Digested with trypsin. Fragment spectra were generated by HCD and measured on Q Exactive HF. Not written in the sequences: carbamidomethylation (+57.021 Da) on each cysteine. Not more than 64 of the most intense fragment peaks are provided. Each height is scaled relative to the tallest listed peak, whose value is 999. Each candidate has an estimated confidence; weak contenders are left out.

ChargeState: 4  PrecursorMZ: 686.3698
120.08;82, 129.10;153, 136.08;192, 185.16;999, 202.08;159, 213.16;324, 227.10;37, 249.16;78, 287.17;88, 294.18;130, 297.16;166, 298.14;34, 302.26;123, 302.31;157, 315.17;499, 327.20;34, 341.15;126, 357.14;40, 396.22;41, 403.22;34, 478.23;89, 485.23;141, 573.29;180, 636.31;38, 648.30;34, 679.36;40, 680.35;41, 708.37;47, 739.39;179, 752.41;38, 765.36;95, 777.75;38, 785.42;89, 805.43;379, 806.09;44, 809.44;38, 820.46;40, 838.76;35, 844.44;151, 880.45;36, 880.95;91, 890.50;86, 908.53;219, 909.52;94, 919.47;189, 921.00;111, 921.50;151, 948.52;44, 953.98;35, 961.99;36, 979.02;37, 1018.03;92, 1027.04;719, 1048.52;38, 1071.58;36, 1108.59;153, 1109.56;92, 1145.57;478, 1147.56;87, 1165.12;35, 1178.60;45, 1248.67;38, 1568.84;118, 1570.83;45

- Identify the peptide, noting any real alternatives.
  LVNSLYPDGSKPVKVPENPPSMVFK
Conf.: secure, 99%

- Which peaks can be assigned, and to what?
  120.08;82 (Imm-F), 129.10;153 (y1-H2O), 136.08;192 (Imm-Y), 185.16;999 (a2), 202.08;159 (int NS), 213.16;324 (b2), 227.10;37 (int PE), 249.16;78 (unknown), 287.17;88 (unknown), 294.18;130 (y2), 297.16;166 (y5-H2O(2+)), 298.14;34 (unknown), 302.26;123 (unknown), 302.31;157 (unknown), 315.17;499 (int NSL), 327.20;34 (b3), 341.15;126 (int PEN), 357.14;40 (int PDGS), 396.22;41 (b4-H2O), 403.22;34 (y7(2+)), 478.23;89 (int NSLY), 485.23;141 (int PDGSK), 573.29;180 (y10(2+)), 636.31;38 (unknown), 648.30;34 (unknown), 679.36;40 (unknown), 680.35;41 (unknown), 708.37;47 (y6), 739.39;179 (y20(3+)), 752.41;38 (unknown), 765.36;95 (unknown), 777.75;38 (unknown), 785.42;89 (unknown), 805.43;379 (y7), 806.09;44 (y22(3+)), 809.44;38 (unknown), 820.46;40 (unknown), 838.76;35 (unknown), 844.44;151 (unknown), 880.45;36 (unknown), 880.95;91 (unknown), 890.50;86 (unknown), 908.53;219 (unknown), 909.52;94 (unknown), 919.47;189 (y8), 921.00;111 (y17(2+)), 921.50;151 (y17(2+) iso1), 948.52;44 (unknown), 953.98;35 (unknown), 961.99;36 (unknown), 979.02;37 (unknown), 1018.03;92 (b19(2+)), 1027.04;719 (y19(2+)), 1048.52;38 (y9), 1071.58;36 (unknown), 1108.59;153 (y20(2+)), 1109.56;92 (unknown), 1145.57;478 (y10), 1147.56;87 (unknown), 1165.12;35 (y21(2+)), 1178.60;45 (unknown), 1248.67;38 (unknown), 1568.84;118 (y14), 1570.83;45 (unknown)

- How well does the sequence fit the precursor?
  We calculate m/z 686.3688, so the error is +1.4 ppm.